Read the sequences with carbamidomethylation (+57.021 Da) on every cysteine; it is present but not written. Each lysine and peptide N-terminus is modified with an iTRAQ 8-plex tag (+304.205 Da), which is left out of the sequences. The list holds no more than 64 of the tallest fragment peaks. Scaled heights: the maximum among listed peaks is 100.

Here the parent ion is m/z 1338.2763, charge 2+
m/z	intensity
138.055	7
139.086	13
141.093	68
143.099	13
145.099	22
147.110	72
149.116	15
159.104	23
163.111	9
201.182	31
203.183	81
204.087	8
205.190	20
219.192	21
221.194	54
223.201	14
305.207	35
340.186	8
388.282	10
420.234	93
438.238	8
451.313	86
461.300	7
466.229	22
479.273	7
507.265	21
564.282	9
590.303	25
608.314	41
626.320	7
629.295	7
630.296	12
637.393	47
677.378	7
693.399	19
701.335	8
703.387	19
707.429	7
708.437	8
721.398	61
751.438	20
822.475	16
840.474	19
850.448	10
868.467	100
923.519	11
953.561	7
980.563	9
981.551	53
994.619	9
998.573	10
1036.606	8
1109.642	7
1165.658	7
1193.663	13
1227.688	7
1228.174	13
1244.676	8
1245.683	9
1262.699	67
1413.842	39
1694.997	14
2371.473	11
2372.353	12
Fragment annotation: [(451.313, "y1"), (637.393, "y2"), (751.438, "y3"), (822.475, "y4"), (923.519, "y5"), (1036.606, "y6"), (1165.658, "y7"), (1262.699, "y8"), (1694.997, "y9"), (420.234, "b1"), (507.265, "b2"), (608.314, "b3"), (721.398, "b4"), (868.467, "b5"), (981.551, "b6"), (1413.842, "b7"), (707.429, "b7++"), (1244.676, "y8-H2O"), (1245.683, "y8-NH3"), (590.303, "b3-H2O"), (703.387, "b4-H2O"), (850.448, "b5-H2O"), (479.273, "a2"), (840.474, "a5"), (953.561, "a6"), (340.186, "int PEL")]
Possible identities:
- DSTLFIKPELTANWK: 99%
Precursor error: -3.1 ppm
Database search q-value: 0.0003
Neutral mass: 2674.538 Da
Order not fixed by the main ion series: none

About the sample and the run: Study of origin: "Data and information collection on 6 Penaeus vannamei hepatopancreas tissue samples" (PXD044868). The sample derives from Penaeus vannamei. The sample: material: hepatopancreas; treatment: white spot syndrome virus infection; time: 12 h post infection. Proteolytic enzyme: trypsin. Instrument for these spectra: Q Exactive HF.